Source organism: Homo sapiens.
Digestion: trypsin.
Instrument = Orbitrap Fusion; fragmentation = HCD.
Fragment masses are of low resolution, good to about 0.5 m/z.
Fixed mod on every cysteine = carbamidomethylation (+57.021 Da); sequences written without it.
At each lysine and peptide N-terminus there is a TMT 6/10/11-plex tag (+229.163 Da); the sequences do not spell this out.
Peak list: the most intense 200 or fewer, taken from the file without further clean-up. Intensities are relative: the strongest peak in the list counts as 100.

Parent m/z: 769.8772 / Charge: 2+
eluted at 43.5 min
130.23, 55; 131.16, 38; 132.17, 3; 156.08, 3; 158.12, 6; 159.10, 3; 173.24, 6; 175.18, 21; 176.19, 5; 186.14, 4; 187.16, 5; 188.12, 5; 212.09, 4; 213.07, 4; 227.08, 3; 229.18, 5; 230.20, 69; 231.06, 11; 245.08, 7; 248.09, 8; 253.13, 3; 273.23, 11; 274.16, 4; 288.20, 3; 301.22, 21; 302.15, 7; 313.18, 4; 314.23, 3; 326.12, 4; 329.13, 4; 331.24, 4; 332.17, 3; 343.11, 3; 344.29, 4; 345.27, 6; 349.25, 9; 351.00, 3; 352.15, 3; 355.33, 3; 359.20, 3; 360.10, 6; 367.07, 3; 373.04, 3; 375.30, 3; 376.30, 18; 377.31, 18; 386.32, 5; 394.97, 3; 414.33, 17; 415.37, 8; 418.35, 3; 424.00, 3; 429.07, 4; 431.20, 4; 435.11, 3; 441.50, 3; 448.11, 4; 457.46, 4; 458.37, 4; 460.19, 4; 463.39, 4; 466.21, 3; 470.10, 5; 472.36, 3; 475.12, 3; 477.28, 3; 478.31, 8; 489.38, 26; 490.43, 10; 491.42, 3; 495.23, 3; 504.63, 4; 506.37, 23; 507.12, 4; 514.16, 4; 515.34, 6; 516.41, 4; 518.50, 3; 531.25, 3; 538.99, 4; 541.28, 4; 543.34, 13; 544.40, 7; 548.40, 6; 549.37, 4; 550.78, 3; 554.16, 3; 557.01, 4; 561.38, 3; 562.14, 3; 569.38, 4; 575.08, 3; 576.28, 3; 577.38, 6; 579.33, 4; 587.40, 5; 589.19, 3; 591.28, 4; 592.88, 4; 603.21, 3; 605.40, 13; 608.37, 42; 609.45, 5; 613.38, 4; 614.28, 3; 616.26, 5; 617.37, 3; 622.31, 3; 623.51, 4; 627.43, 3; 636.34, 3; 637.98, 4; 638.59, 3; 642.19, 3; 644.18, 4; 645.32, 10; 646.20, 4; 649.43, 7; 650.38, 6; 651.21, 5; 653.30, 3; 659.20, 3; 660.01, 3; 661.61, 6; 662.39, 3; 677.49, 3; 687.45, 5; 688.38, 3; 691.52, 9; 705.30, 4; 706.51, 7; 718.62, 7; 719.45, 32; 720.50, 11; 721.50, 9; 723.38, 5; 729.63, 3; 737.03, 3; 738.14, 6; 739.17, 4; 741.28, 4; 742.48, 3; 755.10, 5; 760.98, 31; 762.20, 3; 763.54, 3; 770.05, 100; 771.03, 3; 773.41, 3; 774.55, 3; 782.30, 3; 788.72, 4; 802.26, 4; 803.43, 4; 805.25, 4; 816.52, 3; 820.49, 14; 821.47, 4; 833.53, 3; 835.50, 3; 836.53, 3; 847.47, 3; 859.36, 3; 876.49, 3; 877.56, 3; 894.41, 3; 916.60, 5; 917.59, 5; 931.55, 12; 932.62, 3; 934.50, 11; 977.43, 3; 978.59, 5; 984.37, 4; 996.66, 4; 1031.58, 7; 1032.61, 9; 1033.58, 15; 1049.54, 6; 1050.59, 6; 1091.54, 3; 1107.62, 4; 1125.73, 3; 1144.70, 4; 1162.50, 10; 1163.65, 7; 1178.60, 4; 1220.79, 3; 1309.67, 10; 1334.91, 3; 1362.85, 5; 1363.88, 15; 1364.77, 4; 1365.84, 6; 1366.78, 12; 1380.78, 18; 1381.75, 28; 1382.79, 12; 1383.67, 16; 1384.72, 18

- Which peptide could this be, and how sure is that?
  - FEVNPDCSVSR (almost certain)

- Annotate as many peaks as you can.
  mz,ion
158.12,y1-NH3
175.18,y1
344.29,y3-NH3
349.25,a1
377.31,b1
478.31,a2
506.37,b2
577.38,a3
587.40,b3-H2O
591.28,y5-NH3
605.40,b3
608.37,y5
609.45,y5 isotope
691.52,a4
719.45,b4
720.50,b4 isotope
723.38,y6
760.98,precursor-H2O++
803.43,y7-NH3
816.52,b5
820.49,y7
821.47,y7 isotope
931.55,b6
932.62,b6 isotope
934.50,y8
1033.58,y9
1091.54,b7
1162.50,y10
1163.65,y10 isotope
1178.60,b8

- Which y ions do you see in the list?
  y1, y5, y6, y7, y8, y9 and y10.

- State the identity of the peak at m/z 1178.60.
  Identity of m/z 1178.60: b8 - the first 8 residues (FEVNPDCS), charge 1+.

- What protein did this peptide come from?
  AT-rich interactive domain-containing protein 2 (ARID2, Q68CP9), residues 532 to 542.

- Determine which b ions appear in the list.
  b1, b2, b3, b4, b5, b6, b7 and b8.